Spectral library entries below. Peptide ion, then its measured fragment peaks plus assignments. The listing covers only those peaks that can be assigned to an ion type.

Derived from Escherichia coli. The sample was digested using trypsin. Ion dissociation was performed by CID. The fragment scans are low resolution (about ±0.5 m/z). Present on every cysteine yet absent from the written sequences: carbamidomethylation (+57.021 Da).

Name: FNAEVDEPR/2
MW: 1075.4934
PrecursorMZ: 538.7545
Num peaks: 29
245.08 97 b2-17
262.10 406 b2
272.08 264 y2
315.17 42 b3-18
333.09 186 b3
401.19 202 y3
445.07 209 b4-17
446.11 49 b4-17 M+1
462.09 212 b4
463.09 44 b4 M+1
465.18 42 y8(2+)
498.20 37 y4-18
516.15 709 y4
517.14 147 y4 M+1
529.47 573 p-18(2+)
544.13 59 b5-17
561.11 150 b5
615.23 677 y5
616.19 137 y5 M+1
676.17 113 b6
744.28 490 y6
745.23 142 y6 M+1
787.22 38 b7-18
788.21 93 b7-17
805.22 126 b7
806.12 48 b7 M+1
815.31 999 y7
816.26 260 y7 M+1
929.38 59 y8
Estimated confidence: 0.99